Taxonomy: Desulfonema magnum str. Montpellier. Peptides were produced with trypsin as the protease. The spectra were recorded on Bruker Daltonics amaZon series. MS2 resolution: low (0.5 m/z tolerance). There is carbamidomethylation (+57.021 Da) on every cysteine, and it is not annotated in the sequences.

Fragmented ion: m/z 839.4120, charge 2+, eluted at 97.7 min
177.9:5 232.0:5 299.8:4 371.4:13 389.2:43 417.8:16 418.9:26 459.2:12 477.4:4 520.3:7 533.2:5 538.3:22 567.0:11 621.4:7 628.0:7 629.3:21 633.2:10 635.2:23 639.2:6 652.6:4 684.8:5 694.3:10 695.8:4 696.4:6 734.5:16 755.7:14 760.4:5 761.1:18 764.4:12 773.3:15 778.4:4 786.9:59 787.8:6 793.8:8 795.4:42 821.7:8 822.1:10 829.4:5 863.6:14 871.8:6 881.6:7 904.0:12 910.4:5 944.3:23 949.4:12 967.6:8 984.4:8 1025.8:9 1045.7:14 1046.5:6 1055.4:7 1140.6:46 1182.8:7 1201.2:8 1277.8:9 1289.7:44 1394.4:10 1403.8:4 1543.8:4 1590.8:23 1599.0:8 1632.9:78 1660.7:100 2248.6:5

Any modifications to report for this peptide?
No.

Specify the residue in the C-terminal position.
Serine [S].

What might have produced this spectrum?
1. TGELHPVSHSPFPWS | near certain, 99%

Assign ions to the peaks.
389.2 y3, 520.3 b5-H2O, 538.3 b5, 633.2 y5, 635.2 b6, 639.2 y11++, 694.3 b13++, 695.8 y12++, 734.5 b7, 760.4 y13++, 786.9 b14++, 821.7 b8, 944.3 y8, 1045.7 b10, 1046.5 b10 isotope, 1140.6 y10, 1277.8 y11, 1289.7 b12